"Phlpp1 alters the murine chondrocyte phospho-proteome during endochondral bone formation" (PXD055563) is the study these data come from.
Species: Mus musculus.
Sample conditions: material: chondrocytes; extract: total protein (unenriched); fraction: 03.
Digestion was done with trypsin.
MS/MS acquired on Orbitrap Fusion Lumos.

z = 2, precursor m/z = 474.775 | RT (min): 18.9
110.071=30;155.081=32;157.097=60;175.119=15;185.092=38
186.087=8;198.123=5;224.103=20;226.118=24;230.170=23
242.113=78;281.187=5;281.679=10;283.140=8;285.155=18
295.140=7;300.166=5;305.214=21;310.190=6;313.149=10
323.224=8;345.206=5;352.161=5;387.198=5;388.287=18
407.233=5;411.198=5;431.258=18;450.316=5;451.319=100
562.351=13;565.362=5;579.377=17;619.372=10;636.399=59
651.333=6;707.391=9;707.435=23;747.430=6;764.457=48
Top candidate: SPGAGQK[TMTpro], 99%
Formula: C34[13C]7H70N10[15N]2O13
Calculated monoisotopic mass: 947.5361 Da
Observed mass: 947.535 Da
Residues whose order the peaks leave open: none
Matched peaks: 155.081 PG internal, 157.097 a2, 185.092 b2, 186.087 GQ internal, 224.103 b3-18, 226.118 PGA internal, 242.113 b3, 283.140 PGAG internal, 285.155 a4, 295.140 b4-18, 305.214 tag ion, 313.149 b4, 352.161 b5-18, 411.198 PGAGQ internal, 431.258 y6(2+), 451.319 y1, 562.351 y2-17, 579.377 y2, 619.372 y3-17, 636.399 y3, 707.435 y4, 747.430 y5-17, 764.457 y5